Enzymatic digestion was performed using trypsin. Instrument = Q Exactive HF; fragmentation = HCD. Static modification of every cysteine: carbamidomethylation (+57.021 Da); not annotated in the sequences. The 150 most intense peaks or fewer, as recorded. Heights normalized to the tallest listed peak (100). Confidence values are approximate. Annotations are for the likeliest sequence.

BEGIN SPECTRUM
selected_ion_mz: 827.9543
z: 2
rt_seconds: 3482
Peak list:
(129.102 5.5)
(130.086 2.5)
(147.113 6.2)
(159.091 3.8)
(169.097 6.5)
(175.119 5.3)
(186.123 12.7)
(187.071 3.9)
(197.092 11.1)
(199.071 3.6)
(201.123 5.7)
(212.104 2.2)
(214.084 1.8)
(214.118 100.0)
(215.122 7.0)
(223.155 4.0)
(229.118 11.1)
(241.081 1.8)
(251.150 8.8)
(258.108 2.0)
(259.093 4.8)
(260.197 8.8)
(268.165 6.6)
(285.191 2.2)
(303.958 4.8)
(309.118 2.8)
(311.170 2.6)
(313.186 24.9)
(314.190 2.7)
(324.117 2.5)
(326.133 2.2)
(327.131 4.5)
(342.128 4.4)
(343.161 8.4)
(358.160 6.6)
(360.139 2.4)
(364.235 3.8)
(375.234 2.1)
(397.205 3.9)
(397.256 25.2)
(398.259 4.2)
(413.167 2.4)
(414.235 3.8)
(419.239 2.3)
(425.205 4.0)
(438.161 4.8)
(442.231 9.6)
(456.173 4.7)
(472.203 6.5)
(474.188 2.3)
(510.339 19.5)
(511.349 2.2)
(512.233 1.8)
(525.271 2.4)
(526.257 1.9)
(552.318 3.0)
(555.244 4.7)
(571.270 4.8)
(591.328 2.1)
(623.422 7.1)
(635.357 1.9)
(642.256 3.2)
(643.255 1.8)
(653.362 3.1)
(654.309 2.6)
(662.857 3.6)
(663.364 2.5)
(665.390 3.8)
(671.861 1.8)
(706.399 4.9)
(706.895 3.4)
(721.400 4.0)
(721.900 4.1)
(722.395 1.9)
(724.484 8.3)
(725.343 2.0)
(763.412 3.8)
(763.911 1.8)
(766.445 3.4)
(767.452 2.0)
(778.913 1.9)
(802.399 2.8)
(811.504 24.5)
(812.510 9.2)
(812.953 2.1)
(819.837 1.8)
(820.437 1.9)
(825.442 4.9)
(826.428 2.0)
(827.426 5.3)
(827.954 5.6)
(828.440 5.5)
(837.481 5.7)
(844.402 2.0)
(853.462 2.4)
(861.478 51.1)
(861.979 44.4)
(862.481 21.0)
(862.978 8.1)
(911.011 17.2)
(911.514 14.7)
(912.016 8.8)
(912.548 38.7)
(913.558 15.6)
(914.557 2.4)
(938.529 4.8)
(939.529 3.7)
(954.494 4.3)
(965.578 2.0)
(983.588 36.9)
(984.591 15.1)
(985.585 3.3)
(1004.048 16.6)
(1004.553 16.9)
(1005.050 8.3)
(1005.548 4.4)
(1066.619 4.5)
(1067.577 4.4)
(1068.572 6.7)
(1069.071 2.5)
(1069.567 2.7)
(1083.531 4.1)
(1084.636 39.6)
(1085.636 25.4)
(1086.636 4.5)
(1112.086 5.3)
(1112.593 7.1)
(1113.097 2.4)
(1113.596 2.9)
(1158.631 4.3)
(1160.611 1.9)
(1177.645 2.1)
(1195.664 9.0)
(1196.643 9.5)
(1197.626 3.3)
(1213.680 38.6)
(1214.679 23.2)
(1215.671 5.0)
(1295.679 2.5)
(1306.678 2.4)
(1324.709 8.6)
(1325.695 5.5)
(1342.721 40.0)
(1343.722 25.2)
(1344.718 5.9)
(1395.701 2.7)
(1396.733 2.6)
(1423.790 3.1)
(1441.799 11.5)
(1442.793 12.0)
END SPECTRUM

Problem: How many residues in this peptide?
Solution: Number of residues: 15.

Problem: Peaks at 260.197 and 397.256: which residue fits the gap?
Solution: The separation is 137.059, consistent with histidine (H) at residue mass 137.059.

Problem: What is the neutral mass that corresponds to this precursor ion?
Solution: The expression (m/z − 1.00728) × 2 evaluates to 1653.894 Da.

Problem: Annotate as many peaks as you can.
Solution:
147.113	y1
260.197	y2
397.256	y3
510.339	y4
623.422	y5
811.504	y7
912.548	y8
983.588	y9
1084.636	y10
1213.680	y11
1342.721	y12
671.861	y12²⁺
1441.799	y13
721.400	y13²⁺
214.118	b2
313.186	b3
442.231	b4
571.270	b5
844.402	b8
1395.701	b13
129.102	y1-H2O
130.086	y1-NH3
965.578	y9-H2O
1066.619	y10-H2O
1195.664	y11-H2O
1196.643	y11-NH3
1324.709	y12-H2O
1325.695	y12-NH3
662.857	y12-H2O²⁺
1423.790	y13-H2O
197.092	b2-NH3
425.205	b4-NH3
654.309	b6-H2O
725.343	b7-H2O
186.123	a2
285.191	a3
414.235	a4
827.954	parent²⁺
201.123	VE-CO internal
223.155	LH-CO internal
229.118	VE internal
241.081	EE-H2O internal
251.150	LH internal
259.093	EE internal
342.128	EET-H2O internal
343.161	NVE internal
358.160	VEE internal
360.139	EET internal
364.235	ILH internal
472.203	NVEE internal
215.122	b2 iso1
314.190	b3 iso1
398.259	y3 iso1
663.364	y12-H2O²⁺ iso1
721.900	y13²⁺ iso1
722.395	y13²⁺ iso2
812.510	y7 iso1
913.558	y8 iso1
914.557	y8 iso2
984.591	y9 iso1
1085.636	y10 iso1
1086.636	y10 iso2
1214.679	y11 iso1
1343.722	y12 iso1
1344.718	y12 iso2
1442.793	y13 iso1

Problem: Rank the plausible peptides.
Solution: VNVEETATSTILHIK
Confidence: 99%

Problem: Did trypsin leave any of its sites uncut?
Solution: No missed cleavages.